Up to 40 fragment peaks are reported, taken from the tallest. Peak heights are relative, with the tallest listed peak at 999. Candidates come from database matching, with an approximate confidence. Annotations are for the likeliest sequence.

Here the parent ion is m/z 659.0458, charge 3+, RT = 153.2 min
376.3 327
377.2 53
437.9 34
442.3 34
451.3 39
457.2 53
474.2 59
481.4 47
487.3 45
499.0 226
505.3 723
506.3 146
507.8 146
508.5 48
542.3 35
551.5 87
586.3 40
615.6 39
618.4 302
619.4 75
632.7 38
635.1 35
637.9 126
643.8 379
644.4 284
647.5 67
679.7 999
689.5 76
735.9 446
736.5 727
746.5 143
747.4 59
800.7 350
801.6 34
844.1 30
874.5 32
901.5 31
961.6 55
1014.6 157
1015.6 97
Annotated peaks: 376.3 = y1; 505.3 = y2; 618.4 = y3; 689.5 = y4; 746.5 = y5; 874.5 = y6; 437.9 = y6++; 961.6 = y7; 481.4 = y7++; 474.2 = b2; 901.5 = b6; 1014.6 = b7; 507.8 = b7++; 551.5 = b8++; 615.6 = b9++; 643.8 = b10++; 679.7 = b11++; 735.9 = b12++; 800.7 = b13++; 487.3 = y2-H2O; 499.0 = b7-H2O++; 542.3 = b8-H2O++; 377.2 = y1 iso1; 506.3 = y2 iso1; 619.4 = y3 iso1; 747.4 = y5 iso1; 1015.6 = b7 iso1
Candidates, best first:
* [TMT6plex]-MLPTQTISQGAIEK[TMT6plex]	0.99
Mods: a TMT 6/10/11-plex tag on the N-terminus and a TMT 6/10/11-plex tag on K14
Elemental formula: C81[13C]8H153N19[15N]2O26S
Error: -3.5 ppm
Explained intensity: 77%
Protein's organism: Rattus norvegicus
Observed mass: 1974.116 Da
Order not fixed by the main ion series: M1-L2, P3-T6

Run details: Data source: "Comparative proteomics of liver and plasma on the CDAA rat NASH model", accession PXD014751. The material is from Rattus norvegicus. Sample conditions: strain: Han Wistar (RjHan:WI); time: 12 weeks on diet; diet: CDAA and CSAA animals mixed in one TMT plex. Proteolysis was carried out with trypsin. The instrument was Orbitrap Fusion Lumos, and the fragmentation method was CID. The fragment scans are low resolution (about ±0.5 m/z).